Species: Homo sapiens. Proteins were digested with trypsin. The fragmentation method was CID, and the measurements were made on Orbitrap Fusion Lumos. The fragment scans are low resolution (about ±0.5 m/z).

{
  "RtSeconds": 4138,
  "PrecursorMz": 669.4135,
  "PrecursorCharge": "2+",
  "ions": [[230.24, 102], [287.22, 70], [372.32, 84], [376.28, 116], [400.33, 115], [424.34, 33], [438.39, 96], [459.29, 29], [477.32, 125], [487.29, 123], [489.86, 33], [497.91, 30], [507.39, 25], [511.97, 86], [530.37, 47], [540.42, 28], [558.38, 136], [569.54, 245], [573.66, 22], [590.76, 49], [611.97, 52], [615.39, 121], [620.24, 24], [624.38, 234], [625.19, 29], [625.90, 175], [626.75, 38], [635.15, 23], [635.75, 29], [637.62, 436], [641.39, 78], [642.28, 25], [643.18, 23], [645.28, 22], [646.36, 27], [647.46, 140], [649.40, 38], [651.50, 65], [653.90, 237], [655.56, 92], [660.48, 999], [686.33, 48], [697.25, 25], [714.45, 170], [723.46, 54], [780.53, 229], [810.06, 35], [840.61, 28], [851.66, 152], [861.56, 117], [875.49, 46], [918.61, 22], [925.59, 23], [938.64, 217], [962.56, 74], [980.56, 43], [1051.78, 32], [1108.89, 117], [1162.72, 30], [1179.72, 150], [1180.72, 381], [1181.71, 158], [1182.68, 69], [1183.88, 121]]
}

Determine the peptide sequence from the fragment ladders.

The neutral mass is 1336.812 Da for the 2+ precursor at m/z 669.4135.

Series: y; read from: C-terminus; start: water plus a proton (19.018):
y1 376.28: +357.26 = K(+229.16)
y2 477.32: +101.04 = T
y3 624.38: +147.06 = F
y4 723.46: +99.08 = V
y5 780.53: +57.07 = G
y6 851.66: +71.13 = A
y7 938.64: +86.98 = S
y8 1051.78: +113.14 = L/I
The last y ion falls 286.04 short of MH+, which corresponds to G with the terminal +229.16

Beginning at a proton (1.007), read the b ions from the N-terminus:
b1 287.22: +286.21 = G with the terminal +229.16
b2 400.33: +113.11 = L/I
b3 487.29: +86.96 = S
b4 558.38: +71.09 = A
b5 615.39: +57.01 = G
b6 714.45: +99.06 = V
b7 861.56: +147.11 = F
b8 962.56: +101.00 = T
Taking water and the last b ion from MH+ leaves 357.25 = K(+229.16)

Matched peptide: [TMT6plex]-GLSAGVFTK[TMT6plex]. Calculated mass: 1336.812 Da. The ladders do not distinguish L from I.

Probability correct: 0.99
Labelled peaks:
y1+: 376.28
y2+: 477.32
y3+: 624.38
y4+: 723.46
y5+: 780.53
y6+: 851.66
y7+: 938.64
y8+: 1051.78
b1+: 287.22
b2+: 400.33
b3+: 487.29
b4+: 558.38
b5+: 615.39
b6+: 714.45
b7+: 861.56
b8+: 962.56
b4-H2O+: 540.42
a2+: 372.32
a4+: 530.37
p-H2O++: 660.48
y3+ M+1: 625.19